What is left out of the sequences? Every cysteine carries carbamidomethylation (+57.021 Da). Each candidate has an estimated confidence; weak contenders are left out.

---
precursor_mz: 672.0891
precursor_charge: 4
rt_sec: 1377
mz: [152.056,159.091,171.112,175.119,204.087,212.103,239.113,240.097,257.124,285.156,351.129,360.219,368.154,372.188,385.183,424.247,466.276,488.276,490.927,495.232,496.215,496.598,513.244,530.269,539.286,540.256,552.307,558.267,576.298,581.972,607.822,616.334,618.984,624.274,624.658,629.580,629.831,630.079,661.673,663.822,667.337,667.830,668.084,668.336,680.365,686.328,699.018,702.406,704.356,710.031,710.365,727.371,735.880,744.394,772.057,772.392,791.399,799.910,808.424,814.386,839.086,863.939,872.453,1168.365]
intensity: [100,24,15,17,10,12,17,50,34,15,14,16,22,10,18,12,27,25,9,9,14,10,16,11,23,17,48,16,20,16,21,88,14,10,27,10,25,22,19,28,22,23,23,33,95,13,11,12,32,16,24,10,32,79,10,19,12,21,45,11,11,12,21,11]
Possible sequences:
1. GLNSWQQQQQQQQQPRPPPRQQ, 0.99
Mods: none
Formula: C113H177N41O36
Calculated monoisotopic mass: 2684.3280 Da
Precursor error: -0.3 ppm
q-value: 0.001
Measured neutral mass: 2684.327 Da
Termini: one end was not made by the enzyme
Ions assigned: 488.276: y_8^2+; 552.307: y_9^2+; 616.334: y_10^2+; 680.365: y_11^2+; 744.394: y_12^2+; 496.598: y_12^3+; 808.424: y_13^2+; 539.286: y_13^3+; 872.453: y_14^2+; 581.972: y_14^3+; 624.658: y_15^3+; 667.337: y_16^3+; 710.031: y_17^3+; 772.057: y_18^3+; 839.086: y_20^3+; 171.112: b_2; 285.156: b_3; 372.188: b_4; 558.267: b_5; 686.328: b_6; 814.386: b_7; 257.124: y_2-H2O; 607.822: y_10-NH3^2+; 735.880: y_12-NH3^2+; 799.910: y_13-NH3^2+; 863.939: y_14-NH3^2+; 540.256: b_5-H2O; 530.269: a_5; 667.830: precursor-NH3^4+; 385.183: QQQ internal; 513.244: QQQQ internal; 159.091: imm(W); 668.084: precursor-NH3^4+ isotope; 668.336: precursor-NH3^4+ 2nd isotope; 710.365: y_17^3+ isotope; 772.392: y_18^3+ isotope

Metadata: Protease used: trypsin. Frag. method: HCD.